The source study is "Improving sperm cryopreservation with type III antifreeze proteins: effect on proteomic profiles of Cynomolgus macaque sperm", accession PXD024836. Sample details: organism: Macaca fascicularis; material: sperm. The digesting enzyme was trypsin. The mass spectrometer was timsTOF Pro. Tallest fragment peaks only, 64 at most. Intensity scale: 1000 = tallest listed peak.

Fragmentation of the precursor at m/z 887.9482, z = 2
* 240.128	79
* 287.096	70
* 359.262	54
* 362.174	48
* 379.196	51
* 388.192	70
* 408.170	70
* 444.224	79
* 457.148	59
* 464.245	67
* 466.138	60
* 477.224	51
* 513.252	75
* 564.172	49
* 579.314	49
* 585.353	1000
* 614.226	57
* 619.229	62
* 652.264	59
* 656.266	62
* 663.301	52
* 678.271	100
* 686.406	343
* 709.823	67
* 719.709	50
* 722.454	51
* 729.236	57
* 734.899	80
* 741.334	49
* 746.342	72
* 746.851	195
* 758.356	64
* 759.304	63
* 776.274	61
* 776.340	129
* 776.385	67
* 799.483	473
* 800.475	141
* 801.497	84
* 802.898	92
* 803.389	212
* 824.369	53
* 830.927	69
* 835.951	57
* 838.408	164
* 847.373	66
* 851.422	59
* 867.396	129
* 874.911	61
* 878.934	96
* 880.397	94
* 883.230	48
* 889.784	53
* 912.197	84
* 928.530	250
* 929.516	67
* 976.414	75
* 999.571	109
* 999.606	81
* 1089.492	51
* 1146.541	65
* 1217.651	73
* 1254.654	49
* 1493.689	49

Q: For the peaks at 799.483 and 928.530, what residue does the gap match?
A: Gap of 129.047 observed, consistent with residue mass 129.043 for glutamate (E).

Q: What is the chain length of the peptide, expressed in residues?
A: It has 15 residues.

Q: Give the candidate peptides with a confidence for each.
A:
* VALC[Carbamidomethyl]NW[Dioxidation]AELTPEVLK (confidence 0.90)

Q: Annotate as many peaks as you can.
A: 359.26 is y3 | 444.22 is b4 | 585.35 is y5 | 686.41 is y6 | 746.34 is y12²⁺ | 759.30 is b6-NH3 | 776.34 is b6 | 799.48 is y7 | 802.90 is y13²⁺ | 838.41 is y14²⁺ | 847.37 is b7 | 878.93 is precursor-H2O²⁺ | 928.53 is y8 | 976.41 is b8 | 999.57 is y9 | 1089.49 is b9 | 1217.65 is y10

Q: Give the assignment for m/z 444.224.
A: m/z 444.224 is b4: the first 4 residues (VALC), charge 1+.

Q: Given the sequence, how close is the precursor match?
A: m/z (calc) = 887.9558; error = -8.6 ppm.

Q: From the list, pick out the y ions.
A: y3, y5, y6, y7, y8, y9, y10, y12, y13 and y14.

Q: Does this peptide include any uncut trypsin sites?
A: None were missed.